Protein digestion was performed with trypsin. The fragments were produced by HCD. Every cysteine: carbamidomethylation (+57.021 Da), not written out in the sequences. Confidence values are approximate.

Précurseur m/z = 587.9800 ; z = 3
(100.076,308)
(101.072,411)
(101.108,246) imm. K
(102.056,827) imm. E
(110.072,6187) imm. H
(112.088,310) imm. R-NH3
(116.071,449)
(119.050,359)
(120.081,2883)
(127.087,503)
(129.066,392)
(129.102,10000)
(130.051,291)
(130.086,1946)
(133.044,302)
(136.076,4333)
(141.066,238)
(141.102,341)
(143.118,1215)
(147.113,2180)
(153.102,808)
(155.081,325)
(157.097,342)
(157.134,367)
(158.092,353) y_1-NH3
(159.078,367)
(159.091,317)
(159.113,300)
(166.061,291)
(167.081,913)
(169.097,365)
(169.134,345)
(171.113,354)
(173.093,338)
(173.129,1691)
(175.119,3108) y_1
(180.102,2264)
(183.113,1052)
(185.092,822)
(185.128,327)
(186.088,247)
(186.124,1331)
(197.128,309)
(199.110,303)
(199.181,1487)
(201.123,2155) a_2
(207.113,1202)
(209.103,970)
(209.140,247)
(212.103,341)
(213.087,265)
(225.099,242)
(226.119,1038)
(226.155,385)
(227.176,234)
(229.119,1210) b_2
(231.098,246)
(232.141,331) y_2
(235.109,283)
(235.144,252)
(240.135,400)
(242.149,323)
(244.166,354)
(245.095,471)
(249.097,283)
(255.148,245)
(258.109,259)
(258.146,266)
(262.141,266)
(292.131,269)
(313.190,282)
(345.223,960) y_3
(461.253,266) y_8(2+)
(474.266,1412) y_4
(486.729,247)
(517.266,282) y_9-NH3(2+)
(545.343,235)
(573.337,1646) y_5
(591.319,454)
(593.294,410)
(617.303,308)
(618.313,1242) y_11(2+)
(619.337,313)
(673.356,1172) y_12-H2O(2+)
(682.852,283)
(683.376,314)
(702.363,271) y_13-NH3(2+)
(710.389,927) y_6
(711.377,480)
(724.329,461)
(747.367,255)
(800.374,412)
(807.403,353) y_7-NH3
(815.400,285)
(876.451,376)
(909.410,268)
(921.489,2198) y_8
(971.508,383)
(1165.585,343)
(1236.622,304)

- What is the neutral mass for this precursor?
  It is 1760.918 Da, since (m/z − 1.00728) × 3 gives that value.

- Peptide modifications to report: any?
  Negative.

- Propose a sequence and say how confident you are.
  IDLGKANEPNHVELGR (confidence 0.99)

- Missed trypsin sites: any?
  Missed after K5; count 1.

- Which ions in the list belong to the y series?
  y1, y2, y3, y4, y5, y6, y8 and y11.